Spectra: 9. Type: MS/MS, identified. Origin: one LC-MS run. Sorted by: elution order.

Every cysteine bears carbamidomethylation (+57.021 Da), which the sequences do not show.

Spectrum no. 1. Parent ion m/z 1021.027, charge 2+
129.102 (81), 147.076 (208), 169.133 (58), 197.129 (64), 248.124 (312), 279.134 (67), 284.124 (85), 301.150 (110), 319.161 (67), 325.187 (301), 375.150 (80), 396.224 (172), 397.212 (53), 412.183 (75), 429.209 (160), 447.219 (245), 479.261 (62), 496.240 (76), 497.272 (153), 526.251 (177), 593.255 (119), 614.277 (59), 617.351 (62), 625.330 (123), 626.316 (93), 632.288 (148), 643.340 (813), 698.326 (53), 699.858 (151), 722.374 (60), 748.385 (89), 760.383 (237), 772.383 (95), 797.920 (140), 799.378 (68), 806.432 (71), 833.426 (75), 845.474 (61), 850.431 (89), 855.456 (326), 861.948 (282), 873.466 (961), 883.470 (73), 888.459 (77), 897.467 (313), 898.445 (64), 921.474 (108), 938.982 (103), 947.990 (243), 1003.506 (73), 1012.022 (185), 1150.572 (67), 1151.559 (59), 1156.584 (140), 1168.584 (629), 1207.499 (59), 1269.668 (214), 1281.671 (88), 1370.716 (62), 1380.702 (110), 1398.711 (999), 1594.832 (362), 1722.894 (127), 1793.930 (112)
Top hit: STGEKEKLPGELEPVQATQ
Est. probability: 99%
Identified fragments: 147.08 (y1) | 169.13 (PV-CO internal) | 197.13 (PV internal) | 248.12 (y2) | 284.12 (PGE internal) | 301.15 (y3-H2O) | 319.16 (y3) | 325.19 (PVQ internal) | 375.15 (b4) | 396.22 (PVQA internal) | 429.21 (y4-H2O) | 447.22 (y4) | 497.27 (PVQAT internal) | 526.25 (PGELE internal) | 614.28 (b6-H2O) | 625.33 (y6-H2O) | 626.32 (y6-NH3) | 632.29 (b6) | 643.34 (y6) | 699.86 (b13(2+)) | 748.39 (b14(2+)) | 760.38 (b7) | 772.38 (y7) | 797.92 (b15(2+)) | 845.47 (a8) | 855.46 (b8-H2O) | 861.95 (b16(2+)) | 873.47 (b8) | 888.46 (b17-H2O(2+)) | 897.47 (b17(2+)) | 938.98 (b18-H2O(2+)) | 947.99 (b18(2+)) | 1012.02 (precursor-H2O(2+)) | 1150.57 (y11-H2O) | 1151.56 (y11-NH3) | 1156.58 (b11) | 1168.58 (y11) | 1269.67 (b12) | 1281.67 (y12) | 1370.72 (a13) | 1380.70 (b13-H2O) | 1398.71 (b13) | 1594.83 (b15) | 1722.89 (b16) | 1793.93 (b17)

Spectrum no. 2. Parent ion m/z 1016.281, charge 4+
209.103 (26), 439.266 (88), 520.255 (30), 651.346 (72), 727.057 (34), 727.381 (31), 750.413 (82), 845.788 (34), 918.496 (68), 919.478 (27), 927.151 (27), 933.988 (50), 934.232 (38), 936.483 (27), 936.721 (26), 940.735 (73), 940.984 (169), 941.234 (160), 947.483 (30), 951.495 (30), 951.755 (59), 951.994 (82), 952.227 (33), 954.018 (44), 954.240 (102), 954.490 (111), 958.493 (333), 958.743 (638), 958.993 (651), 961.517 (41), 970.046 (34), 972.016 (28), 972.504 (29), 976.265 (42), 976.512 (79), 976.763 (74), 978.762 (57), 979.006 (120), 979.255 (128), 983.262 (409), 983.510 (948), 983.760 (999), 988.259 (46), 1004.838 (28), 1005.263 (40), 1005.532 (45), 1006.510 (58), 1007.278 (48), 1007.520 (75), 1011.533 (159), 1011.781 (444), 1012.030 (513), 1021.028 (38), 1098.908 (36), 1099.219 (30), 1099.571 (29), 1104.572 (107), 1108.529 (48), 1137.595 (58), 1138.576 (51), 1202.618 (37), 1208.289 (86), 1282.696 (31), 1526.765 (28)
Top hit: QRKAIVICPTDEDLKDRTIKRTDEEGKDVPDHAVL with an M+1 precursor
Est. probability: 90%
Identified fragments: 439.27 (y4) | 520.26 (PDHAV internal) | 651.35 (y6) | 727.06 (y19(3+)) | 750.41 (y7) | 845.79 (y22(3+)) | 918.50 (b23(3+)) | 927.15 (y24(3+)) | 976.51 (y9-NH3) | 1011.53 (precursor-H2O(4+)) | 1011.78 (precursor-NH3(4+)) | 1012.03 (y18(2+)) | 1104.57 (b28(3+)) | 1137.60 (b29(3+)) | 1138.58 (y20-H2O(2+)) | 1208.29 (b31(3+)) | 1282.70 (b11) | 1526.77 (b13)

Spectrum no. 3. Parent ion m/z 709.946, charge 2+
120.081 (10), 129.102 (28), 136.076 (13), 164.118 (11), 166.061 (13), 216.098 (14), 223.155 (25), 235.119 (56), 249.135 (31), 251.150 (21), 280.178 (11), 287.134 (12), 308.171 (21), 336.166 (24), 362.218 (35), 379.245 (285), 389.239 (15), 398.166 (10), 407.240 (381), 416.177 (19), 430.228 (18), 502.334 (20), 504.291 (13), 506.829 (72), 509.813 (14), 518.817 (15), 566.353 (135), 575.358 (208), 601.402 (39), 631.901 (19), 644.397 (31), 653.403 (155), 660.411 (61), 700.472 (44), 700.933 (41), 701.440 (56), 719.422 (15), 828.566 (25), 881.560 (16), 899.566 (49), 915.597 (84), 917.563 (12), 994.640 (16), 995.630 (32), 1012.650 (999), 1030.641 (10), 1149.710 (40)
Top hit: VGIHPSKVVITRL
Est. probability: 99%
Identified fragments: 129.10 (a2) | 223.16 (IH-CO internal) | 235.12 (HP internal) | 251.15 (IH internal) | 308.17 (GIH internal) | 379.25 (a4) | 407.24 (b4) | 502.33 (y4) | 504.29 (b5) | 506.83 (y9(2+)) | 566.35 (b11(2+)) | 575.36 (y10(2+)) | 601.40 (y5) | 631.90 (y11(2+)) | 644.40 (b12(2+)) | 660.41 (y12(2+)) | 700.47 (y6) | 719.42 (b7) | 828.57 (y7) | 915.60 (y8) | 917.56 (b9) | 994.64 (y9-H2O) | 995.63 (y9-NH3) | 1012.65 (y9) | 1030.64 (b10) | 1149.71 (y10)

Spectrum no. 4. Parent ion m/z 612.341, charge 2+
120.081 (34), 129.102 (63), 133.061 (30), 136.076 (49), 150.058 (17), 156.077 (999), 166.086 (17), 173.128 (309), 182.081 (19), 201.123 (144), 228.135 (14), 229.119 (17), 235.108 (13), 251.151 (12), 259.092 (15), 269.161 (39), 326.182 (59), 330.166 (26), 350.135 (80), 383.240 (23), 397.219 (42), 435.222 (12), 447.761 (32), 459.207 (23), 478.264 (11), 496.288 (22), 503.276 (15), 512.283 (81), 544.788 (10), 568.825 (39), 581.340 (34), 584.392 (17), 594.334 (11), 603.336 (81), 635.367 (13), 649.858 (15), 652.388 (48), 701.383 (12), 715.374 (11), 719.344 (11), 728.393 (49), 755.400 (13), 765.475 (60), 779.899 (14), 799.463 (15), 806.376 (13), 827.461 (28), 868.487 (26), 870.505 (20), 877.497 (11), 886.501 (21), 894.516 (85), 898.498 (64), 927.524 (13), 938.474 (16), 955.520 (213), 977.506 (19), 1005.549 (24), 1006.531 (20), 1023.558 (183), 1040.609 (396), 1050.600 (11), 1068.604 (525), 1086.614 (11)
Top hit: SLEELRVAGIH
Est. probability: 99%
Identified fragments: 156.08 (y1) | 173.13 (a2) | 201.12 (b2) | 228.14 (VAG internal) | 251.15 (y2-H2O) | 259.09 (EE internal) | 269.16 (y2) | 326.18 (y3) | 330.17 (b3) | 383.24 (y7(2+)) | 397.22 (y4) | 447.76 (y8(2+)) | 459.21 (b4) | 478.26 (b9(2+)) | 496.29 (y5) | 503.28 (y9-H2O(2+)) | 512.28 (y9(2+)) | 568.83 (y10(2+)) | 603.34 (precursor-H2O(2+)) | 635.37 (y6-NH3) | 652.39 (y6) | 728.39 (b6) | 765.48 (y7) | 799.46 (a7) | 827.46 (b7) | 870.51 (a8) | 877.50 (y8-NH3) | 894.52 (y8) | 898.50 (b8) | 927.52 (a9) | 955.52 (b9) | 1005.55 (y9-H2O) | 1006.53 (y9-NH3) | 1023.56 (y9) | 1040.61 (a10) | 1050.60 (b10-H2O) | 1068.60 (b10)

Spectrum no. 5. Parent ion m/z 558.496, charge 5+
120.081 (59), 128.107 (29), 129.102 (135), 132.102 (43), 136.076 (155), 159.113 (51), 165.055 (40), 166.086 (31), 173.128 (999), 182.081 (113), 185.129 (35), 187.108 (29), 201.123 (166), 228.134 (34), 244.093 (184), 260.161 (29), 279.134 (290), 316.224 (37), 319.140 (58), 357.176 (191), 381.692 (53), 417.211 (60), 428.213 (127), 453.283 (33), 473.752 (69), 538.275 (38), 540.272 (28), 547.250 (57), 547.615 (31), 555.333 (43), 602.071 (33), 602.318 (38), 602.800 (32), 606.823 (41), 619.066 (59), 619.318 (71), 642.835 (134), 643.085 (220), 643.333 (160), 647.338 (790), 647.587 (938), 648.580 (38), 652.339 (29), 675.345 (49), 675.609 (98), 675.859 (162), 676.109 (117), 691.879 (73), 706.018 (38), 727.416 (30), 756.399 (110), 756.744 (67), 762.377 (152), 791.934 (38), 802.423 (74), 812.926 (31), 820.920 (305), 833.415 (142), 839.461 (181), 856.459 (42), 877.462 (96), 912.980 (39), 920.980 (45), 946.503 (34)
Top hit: SLINVRKRNVESGEEELASKLDHY with an M+2 precursor
Est. probability: 90%
Identified fragments: 136.08 (Y immonium) | 173.13 (a2) | 182.08 (y1) | 201.12 (b2) | 319.14 (y2) | 381.69 (y6(2+)) | 417.21 (y7(2+)) | 473.75 (y8(2+)) | 538.28 (y9(2+)) | 547.25 (y4) | 602.80 (y10(2+)) | 675.35 (y5) | 727.42 (b13(2+)) | 762.38 (y6) | 791.93 (b14(2+)) | 833.42 (y7) | 856.46 (b15(2+)) | 920.98 (b16(2+)) | 946.50 (y8)

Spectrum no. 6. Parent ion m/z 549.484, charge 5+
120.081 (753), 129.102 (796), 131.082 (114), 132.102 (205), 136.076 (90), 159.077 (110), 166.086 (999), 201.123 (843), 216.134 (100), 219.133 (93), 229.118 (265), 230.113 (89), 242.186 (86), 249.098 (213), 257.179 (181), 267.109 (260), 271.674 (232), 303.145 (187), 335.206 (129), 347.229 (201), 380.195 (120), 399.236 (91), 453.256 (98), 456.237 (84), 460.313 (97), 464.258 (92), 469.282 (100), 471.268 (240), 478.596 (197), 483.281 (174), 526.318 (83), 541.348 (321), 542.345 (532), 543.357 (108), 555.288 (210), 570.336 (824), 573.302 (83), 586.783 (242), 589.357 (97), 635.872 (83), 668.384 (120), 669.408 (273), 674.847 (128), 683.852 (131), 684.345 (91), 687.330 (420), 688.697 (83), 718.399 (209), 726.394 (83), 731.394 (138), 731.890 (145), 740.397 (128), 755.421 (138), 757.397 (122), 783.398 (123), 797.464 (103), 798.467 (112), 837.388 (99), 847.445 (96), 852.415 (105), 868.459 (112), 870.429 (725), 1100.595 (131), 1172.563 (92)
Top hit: GRVGTVIGSNKLEQMPSKEDAIEHF with an M+1 precursor
Est. probability: 90%
Identified fragments: 120.08 (F immonium) | 166.09 (y1) | 303.15 (y2) | 380.20 (IEH internal) | 453.26 (b5-H2O) | 471.27 (b5) | 542.35 (a6) | 570.34 (b6) | 586.78 (y10(2+)) | 687.33 (y18(3+)) | 837.39 (y14(2+)) | 1172.56 (y10)

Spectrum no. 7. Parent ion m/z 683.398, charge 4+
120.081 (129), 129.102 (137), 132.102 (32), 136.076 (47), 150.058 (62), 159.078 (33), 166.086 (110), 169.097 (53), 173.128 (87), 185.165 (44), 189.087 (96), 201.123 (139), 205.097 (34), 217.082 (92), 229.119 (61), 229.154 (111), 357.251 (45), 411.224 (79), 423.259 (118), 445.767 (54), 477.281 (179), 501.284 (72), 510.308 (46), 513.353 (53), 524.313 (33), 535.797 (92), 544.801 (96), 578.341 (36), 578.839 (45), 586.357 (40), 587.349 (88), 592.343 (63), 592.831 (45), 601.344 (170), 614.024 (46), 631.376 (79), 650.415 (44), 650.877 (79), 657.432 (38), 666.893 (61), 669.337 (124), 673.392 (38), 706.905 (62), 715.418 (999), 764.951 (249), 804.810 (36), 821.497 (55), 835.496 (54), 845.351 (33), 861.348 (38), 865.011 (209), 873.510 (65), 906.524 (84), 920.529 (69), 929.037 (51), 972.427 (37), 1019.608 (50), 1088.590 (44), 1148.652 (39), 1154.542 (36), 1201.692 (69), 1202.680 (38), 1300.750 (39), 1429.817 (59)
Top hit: SEKKISSIQSIVPALEIANAHRKPL with an M+1 precursor
Est. probability: 99%
Identified fragments: 132.10 (y1) | 169.10 (PA internal) | 173.13 (IS-CO internal) | 189.09 (a2) | 201.12 (IS internal) | 217.08 (b2) | 229.15 (y2) | 357.25 (y3) | 411.22 (PALE internal) | 477.28 (y13(3+)) | 501.28 (b9(2+)) | 510.31 (y9(2+)) | 513.35 (y4) | 535.80 (b10-H2O(2+)) | 544.80 (b10(2+)) | 586.36 (b5) | 592.34 (b11-H2O(2+)) | 592.83 (b11-NH3(2+)) | 601.34 (b11(2+)) | 631.38 (y11(2+)) | 650.42 (y5) | 650.88 (b12(2+)) | 666.89 (y12(2+)) | 673.39 (b6) | 706.91 (y13-NH3(2+)) | 715.42 (y13(2+)) | 764.95 (y14(2+)) | 821.50 (y15(2+)) | 835.50 (y7) | 865.01 (y16(2+)) | 873.51 (b8) | 906.52 (y8) | 920.53 (y17-NH3(2+)) | 929.04 (y17(2+)) | 1019.61 (y9) | 1088.59 (b10) | 1148.65 (y10) | 1201.69 (b11) | 1300.75 (b12) | 1429.82 (y13)

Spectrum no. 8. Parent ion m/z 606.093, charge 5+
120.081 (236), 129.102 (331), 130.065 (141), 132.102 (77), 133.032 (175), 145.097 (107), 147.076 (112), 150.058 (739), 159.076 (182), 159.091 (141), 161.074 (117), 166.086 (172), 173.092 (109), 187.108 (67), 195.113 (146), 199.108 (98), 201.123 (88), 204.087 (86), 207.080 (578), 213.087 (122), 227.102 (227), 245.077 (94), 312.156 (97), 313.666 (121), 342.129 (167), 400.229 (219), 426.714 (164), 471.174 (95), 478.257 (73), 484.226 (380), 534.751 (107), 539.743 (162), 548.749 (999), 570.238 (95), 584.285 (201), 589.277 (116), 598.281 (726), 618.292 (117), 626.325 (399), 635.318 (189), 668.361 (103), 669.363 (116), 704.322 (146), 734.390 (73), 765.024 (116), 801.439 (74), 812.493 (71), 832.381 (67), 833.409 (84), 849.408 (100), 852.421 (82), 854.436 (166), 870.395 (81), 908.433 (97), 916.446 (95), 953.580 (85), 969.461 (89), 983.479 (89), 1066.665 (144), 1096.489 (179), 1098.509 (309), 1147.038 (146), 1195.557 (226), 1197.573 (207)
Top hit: RKDPEPEDEVPDVKLDWEDVKTAQGM
Est. probability: 90%
Identified fragments: 145.10 (TA-CO internal) | 150.06 (y1) | 159.09 (W immonium) | 173.09 (TA internal) | 199.11 (PE-CO internal) | 207.08 (y2) | 213.09 (DP internal) | 227.10 (PE internal) | 245.08 (ED internal) | 312.16 (VPD internal) | 313.67 (b5(2+)) | 342.13 (DPE internal) | 400.23 (b3) | 426.71 (b7(2+)) | 471.17 (EPED internal) | 484.23 (b8(2+)) | 539.74 (b9-H2O(2+)) | 548.75 (b9(2+)) | 570.24 (PEDEV internal) | 589.28 (b10-H2O(2+)) | 598.28 (b10(2+)) | 618.29 (y6-NH3) | 626.33 (b5) | 635.32 (y6) | 668.36 (PDVKLD internal) | 704.32 (b12(2+)) | 734.39 (y7) | 765.02 (b19(3+)) | 832.38 (y8-NH3) | 849.41 (y8) | 852.42 (b7) | 916.45 (y16(2+)) | 1096.49 (b9) | 1147.04 (b19(2+)) | 1195.56 (b10)

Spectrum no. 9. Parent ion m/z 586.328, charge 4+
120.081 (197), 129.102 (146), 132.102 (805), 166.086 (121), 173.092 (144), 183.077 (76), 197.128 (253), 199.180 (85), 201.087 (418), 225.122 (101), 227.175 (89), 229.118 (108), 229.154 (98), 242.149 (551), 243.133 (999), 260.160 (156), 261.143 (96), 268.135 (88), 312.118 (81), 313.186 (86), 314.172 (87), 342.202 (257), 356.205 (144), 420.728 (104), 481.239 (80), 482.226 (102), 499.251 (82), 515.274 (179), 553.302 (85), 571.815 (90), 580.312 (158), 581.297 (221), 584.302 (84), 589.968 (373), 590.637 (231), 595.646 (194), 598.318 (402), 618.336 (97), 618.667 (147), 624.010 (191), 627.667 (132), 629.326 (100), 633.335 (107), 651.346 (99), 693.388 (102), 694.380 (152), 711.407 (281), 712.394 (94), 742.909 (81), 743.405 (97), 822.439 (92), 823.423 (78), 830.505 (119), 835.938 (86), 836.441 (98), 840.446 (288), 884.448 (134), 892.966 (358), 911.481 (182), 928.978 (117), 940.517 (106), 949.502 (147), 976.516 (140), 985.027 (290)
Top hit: CKEKPTTALLDKVADNLAIQL with an M+1 precursor
Est. probability: 99%
Identified fragments: 132.10 (y1) | 242.15 (y2-H2O) | 243.13 (y2-NH3) | 260.16 (y2) | 313.19 (AIQ internal) | 342.20 (LLD internal) | 515.27 (b9(2+)) | 571.82 (b10(2+)) | 595.65 (b16(3+)) | 629.33 (b11(2+)) | 633.34 (b17(3+)) | 693.39 (b12(2+)) | 742.91 (b13(2+)) | 743.41 (b13(2+) iso1) | 835.94 (b15(2+)) | 836.44 (b15(2+) iso1) | 840.45 (y8-NH3) | 884.45 (b16-NH3(2+)) | 892.97 (b16(2+)) | 940.52 (b17-H2O(2+)) | 949.50 (b17(2+)) | 976.52 (b18-NH3(2+)) | 985.03 (b18(2+))

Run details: Organism of origin: Homo sapiens. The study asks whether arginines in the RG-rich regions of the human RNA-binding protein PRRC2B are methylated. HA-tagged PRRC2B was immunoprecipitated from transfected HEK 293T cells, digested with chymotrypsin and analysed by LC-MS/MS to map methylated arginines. Digest: chymotrypsin. These are HCD spectra acquired on Q Exactive.